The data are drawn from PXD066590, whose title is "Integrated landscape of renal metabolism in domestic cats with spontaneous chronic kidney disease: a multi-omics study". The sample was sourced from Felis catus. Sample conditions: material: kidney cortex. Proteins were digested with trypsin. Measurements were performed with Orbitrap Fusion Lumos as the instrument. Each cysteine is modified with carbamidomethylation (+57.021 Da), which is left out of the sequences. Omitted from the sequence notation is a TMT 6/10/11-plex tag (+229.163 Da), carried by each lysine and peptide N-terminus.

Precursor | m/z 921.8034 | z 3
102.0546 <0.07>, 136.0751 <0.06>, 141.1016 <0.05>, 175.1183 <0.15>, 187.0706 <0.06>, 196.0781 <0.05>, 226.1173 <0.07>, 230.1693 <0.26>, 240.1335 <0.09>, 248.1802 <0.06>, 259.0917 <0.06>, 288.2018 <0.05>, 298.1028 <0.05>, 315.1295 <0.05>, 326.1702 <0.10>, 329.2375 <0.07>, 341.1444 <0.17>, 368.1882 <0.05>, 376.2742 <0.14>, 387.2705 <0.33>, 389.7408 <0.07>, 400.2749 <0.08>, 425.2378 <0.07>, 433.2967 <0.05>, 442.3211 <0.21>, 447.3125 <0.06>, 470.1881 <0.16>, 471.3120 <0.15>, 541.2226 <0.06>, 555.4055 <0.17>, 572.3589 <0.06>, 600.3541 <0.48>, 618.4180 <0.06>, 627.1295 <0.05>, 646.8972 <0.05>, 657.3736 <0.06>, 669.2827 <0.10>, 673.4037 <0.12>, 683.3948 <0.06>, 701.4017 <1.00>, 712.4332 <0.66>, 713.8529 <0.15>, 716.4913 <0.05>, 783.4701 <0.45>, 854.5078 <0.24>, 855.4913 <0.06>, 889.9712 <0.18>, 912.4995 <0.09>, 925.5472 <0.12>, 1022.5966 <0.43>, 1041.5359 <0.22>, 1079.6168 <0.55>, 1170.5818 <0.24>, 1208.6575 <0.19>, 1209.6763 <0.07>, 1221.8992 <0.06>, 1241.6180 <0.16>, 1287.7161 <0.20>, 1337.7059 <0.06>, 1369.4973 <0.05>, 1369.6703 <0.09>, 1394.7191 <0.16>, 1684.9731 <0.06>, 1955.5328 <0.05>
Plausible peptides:
1. GLAETPGGEEAQGEEGPAAAPLDVLR (confident)
Formula: C115[13C]4H192N31[15N]O43; Error: -1.5 ppm; Cleavages seen: 20 of 25; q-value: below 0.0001; Organism: Felis catus; Order not shown by the fragments: G1-L2, P6-G8, P21-D23
Explained peaks:
- 102.0546: E immonium
- 175.1183: y1+
- 187.0706: int. GE
- 226.1173: int. GPA
- 230.1693: intact tag
- 240.1335: int. PAA
- 259.0917: int. EE
- 288.2018: y2+
- 315.1295: int. QGE
- 326.1702: int. PLD
- 341.1444: int. PGGE
- 387.2705: y3+
- 400.2749: b2+
- 425.2378: int. PLDV
- 470.1881: int. PGGEE
- 471.3120: b3+
- 541.2226: int. PGGEEA
- 572.3589: a4+
- 600.3541: b4+
- 673.4037: a5+
- 683.3948: b5-H2O+
- 701.4017: b5+
- 712.4332: y6+
- 783.4701: y7+
- 854.5078: y8+
- 912.4995: b8+
- 925.5472: y9+
- 1022.5966: y10+
- 1041.5359: b9+
- 1079.6168: y11+
- 1170.5818: b10+
- 1208.6575: y12+
- 1241.6180: b11+
- 1337.7059: y13+
- 1369.6703: b12+
- 1394.7191: y14+